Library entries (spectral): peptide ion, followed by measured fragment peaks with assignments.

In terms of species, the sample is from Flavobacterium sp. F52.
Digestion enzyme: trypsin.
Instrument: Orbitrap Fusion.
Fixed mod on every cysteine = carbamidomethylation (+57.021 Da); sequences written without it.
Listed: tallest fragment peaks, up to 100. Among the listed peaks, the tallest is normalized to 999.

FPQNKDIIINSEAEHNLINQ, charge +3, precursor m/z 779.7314
227.068[20]
244.096[86] y2-NH3
245.096[25]
261.119[236] y2
263.125[27]
374.203[75] y3
378.694[22]
422.727[21]
442.757[32]
464.765[69]
478.760[82] b8++
513.796[24]
521.307[82]
535.302[42] b9++
535.806[61]
565.741[22]
570.799[39]
579.302[30]
583.815[42] b10-NH3++
592.326[69] b10++
604.811[21]
615.330[35] b5
617.638[77]
626.289[36] y11-NH3++
627.834[25]
635.842[53] b11++
636.344[53] b11++ isotope
638.334[27]
644.645[29]
646.009[31]
646.331[65]
646.675[41]
655.330[156]
656.008[41]
659.825[26]
663.947[37]
678.352[25]
682.346[23]
684.355[34]
687.359[27]
691.347[33] y12++
693.025[94]
700.366[62] b12++
700.917[32]
714.866[21]
716.389[21]
719.348[26]
721.367[24] y6-NH3
725.373[48]
731.381[154]
731.703[231]
732.573[26]
736.369[42]
737.049[48]
737.380[105]
740.852[32]
758.320[37]
762.709[43]
768.052[51]
769.379[35]
773.018[41]
773.653[22]
773.723[128] precursor-H2O+++
774.056[344] precursor-NH3+++
781.391[116]
781.692[48]
781.873[33]
782.049[104]
843.431[94] b7
868.934[36] b15++
869.440[43] b15++ isotope
894.432[22]
895.389[48]
911.472[22]
925.954[90] b16++
934.254[20]
938.461[24] y8
939.471[30]
940.977[22]
956.514[43] b8
966.488[28]
967.515[27]
968.491[51]
969.538[27]
973.972[36] b17-NH3++
982.496[358] b17++
1003.430[24]
1009.459[23]
1017.035[30]
1022.521[25]
1025.036[30]
1025.536[138]
1030.526[46] b18-NH3++
1031.024[118]
1038.529[26] y18-NH3++
1039.038[999] b18++
1047.545[34]
1067.498[23] y9
1096.059[272] b19++
1098.998[21]
Estimated probability: 0.99